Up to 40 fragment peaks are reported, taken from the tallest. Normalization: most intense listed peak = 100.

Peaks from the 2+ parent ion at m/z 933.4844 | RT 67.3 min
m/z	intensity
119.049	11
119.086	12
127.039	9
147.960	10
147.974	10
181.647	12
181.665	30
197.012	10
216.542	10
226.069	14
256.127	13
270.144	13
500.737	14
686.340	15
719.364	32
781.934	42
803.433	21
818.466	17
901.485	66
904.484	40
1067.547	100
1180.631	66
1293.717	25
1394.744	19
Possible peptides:
1) STDPATLIYTSGTTGRPK (prob. 90%)
Modifications: none; Molecular formula: C80H132N22O29; Theoretical neutral mass: 1864.9531 Da; Mass error: +0.6 ppm; Matched intensity: 56%; Bonds covered: 7 of 17; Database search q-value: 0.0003; Source protein: Long-chain-fatty-acid--CoA ligase FadD15 (fadD15, O53521); Measured neutral mass: 1864.954 Da
Ion assignments:
* 803.433 = y8
* 904.484 = y9
* 1067.547 = y10
* 1180.631 = y11
* 1293.717 = y12
* 1394.744 = y13
* 781.934 = y15^2
* 686.340 = b7
* 270.144 = int(PAT)

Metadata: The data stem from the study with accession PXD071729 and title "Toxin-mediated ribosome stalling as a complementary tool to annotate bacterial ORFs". Material from Mycobacterium tuberculosis H37Rv was analysed. Digestion protease: trypsin. Instrument of acquisition: Orbitrap Eclipse.